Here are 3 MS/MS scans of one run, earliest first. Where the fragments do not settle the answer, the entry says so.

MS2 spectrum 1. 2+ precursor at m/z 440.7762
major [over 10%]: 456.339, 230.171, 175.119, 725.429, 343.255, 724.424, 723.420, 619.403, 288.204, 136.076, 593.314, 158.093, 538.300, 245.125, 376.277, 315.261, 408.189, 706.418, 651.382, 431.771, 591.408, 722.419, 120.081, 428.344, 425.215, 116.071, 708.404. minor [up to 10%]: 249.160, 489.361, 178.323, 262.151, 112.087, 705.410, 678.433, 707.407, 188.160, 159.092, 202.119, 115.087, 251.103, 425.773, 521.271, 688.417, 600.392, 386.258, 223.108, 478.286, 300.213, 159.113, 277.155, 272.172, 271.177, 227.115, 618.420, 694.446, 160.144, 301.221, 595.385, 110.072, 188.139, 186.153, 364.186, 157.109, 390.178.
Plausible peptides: unidentified

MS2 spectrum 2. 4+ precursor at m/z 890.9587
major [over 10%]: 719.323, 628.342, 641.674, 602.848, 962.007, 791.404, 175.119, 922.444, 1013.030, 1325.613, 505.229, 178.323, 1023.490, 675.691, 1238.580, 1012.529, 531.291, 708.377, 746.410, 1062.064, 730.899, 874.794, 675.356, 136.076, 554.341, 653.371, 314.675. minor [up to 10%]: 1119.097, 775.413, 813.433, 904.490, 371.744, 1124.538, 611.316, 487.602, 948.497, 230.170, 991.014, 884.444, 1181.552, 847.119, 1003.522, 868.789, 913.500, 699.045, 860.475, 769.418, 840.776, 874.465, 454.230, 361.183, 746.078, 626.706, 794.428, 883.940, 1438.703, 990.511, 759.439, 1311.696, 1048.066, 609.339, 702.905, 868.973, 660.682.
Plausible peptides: no confident match

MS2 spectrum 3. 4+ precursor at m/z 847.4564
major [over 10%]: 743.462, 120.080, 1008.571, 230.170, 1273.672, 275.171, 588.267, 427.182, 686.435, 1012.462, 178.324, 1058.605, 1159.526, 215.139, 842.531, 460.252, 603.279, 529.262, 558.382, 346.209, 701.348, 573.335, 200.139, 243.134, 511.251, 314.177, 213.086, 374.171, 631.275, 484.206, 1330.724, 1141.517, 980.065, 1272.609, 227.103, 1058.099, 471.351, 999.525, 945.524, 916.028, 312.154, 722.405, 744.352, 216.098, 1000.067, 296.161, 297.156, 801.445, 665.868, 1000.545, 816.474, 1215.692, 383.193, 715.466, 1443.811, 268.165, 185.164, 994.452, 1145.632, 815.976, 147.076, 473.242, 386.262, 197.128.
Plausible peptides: unassigned

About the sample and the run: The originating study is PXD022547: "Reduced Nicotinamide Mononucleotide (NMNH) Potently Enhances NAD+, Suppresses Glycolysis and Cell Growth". The sample analysed here came from Homo sapiens. Experimental condition: material: cultured cells. The digesting enzyme was trypsin. Instrument = Orbitrap Fusion Lumos; fragmentation = HCD.